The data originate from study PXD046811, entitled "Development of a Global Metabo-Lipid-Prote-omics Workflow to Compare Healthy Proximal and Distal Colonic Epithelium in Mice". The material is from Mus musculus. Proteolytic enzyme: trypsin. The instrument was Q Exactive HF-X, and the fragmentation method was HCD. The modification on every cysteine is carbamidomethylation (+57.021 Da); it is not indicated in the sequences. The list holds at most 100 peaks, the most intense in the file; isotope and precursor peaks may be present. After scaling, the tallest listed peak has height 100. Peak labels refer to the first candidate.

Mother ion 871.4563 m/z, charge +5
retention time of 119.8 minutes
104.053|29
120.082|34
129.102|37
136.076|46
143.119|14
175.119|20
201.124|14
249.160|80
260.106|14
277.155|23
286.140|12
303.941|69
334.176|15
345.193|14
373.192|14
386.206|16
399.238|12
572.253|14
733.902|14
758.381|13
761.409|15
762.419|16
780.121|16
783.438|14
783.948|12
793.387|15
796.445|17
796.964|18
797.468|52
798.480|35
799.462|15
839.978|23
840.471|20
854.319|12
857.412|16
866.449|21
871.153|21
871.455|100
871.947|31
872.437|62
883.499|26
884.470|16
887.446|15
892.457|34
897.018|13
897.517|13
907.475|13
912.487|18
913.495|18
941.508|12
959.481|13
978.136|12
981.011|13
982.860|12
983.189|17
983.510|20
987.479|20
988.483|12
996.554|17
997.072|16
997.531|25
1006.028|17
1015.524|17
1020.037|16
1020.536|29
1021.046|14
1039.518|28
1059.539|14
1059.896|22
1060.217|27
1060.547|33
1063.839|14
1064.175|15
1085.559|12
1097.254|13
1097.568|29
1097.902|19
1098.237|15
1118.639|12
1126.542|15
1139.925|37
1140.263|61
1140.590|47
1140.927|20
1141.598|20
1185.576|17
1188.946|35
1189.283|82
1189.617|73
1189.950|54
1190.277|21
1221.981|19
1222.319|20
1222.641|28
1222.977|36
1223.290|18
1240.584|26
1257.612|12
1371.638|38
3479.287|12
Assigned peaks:
y1	175.119
y12²⁺	733.902
y13²⁺	783.438
y14²⁺	839.978
y15²⁺	883.499
y17²⁺	1020.037
y25³⁺	982.860
y27³⁺	1059.539
y28³⁺	1097.254
y30³⁺	1139.925
y31³⁺	1188.946
y32³⁺	1221.981
b2	277.155
b3	334.176
a2	249.160
p⁵⁺	871.455
int. DGL	286.140
imm. F	120.082
imm. Y	136.076
y25³⁺ 13C	983.189
y17²⁺ 13C	1020.536
y17²⁺ 13C2	1021.046
y30³⁺ 13C	1140.263
y30³⁺ 13C2	1140.590
y30³⁺ 13C3	1140.927
y31³⁺ 13C	1189.283
y31³⁺ 13C2	1189.617
y31³⁺ 13C3	1189.950
y32³⁺ 13C	1222.319
ID: LYGADGLVFGALTEDGHIDKELCLSLVALCRPLPVTFHR (confidence 0.90)
Theoretical neutral mass: 4352.2450 Da | Precursor mass error: +0.0 ppm | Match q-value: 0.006 | Source protein: Copper homeostasis protein cutC homolog (Cutc, Q9D8X1) | Taxon: Mus musculus | Neutral mass: 4352.245 Da | Order not shown by the fragments: L1-Y2, A4-L7, G10-A11, T13-E14, D15-L22, C23-L24, A28-H38